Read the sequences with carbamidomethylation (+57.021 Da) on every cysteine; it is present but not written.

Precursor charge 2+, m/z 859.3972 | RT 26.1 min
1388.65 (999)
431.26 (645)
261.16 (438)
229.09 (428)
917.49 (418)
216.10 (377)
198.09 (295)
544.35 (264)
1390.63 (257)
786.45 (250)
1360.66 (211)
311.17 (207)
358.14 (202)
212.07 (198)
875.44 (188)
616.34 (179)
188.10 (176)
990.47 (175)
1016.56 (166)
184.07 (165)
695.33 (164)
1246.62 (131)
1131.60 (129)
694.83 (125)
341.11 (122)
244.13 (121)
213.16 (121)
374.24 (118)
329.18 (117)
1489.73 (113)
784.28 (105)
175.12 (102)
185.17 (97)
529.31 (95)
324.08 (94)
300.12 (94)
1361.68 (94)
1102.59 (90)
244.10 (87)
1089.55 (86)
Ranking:
1) NNENDDVMNQIGINK 99%
Calculated monoisotopic mass: 1716.7737 Da; Error: +3.6 ppm; Matched intensity: 46%; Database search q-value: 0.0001; Stretches of unproven order: N9-Q10, N14-K15
Peaks accounted for:
b2-NH3: 212.07
b2: 229.09
int(NE): 244.10
y2-NH3: 244.13
y2: 261.16
b3-NH3: 341.11
b3: 358.14
y3: 374.24
y4: 431.26
y5: 544.35
b7-NH3: 784.28
y7: 786.45
y8: 917.49
y9: 1016.56
y11: 1246.62
y12: 1360.66
Probably mixed in: NTIPSDVDCVSPSGIR, 2+, precursor 858.92. Ions: y1 175.12, b2 216.10, b3 329.18, y5 529.31, y6 616.34, y8 875.44, y9 990.47, y13 1388.65

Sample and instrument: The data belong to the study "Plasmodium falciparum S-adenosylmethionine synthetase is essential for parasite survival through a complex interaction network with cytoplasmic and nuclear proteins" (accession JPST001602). Sample conditions: organism: Plasmodium falciparum; strain: NF54; extract: streptavidin pull-down of biotinylated proteins; method: nanoLC-MS/MS Orbitrap Exploris 480 DDA positive mode. Enzyme used for proteolysis: trypsin. Fragmentation = HCD.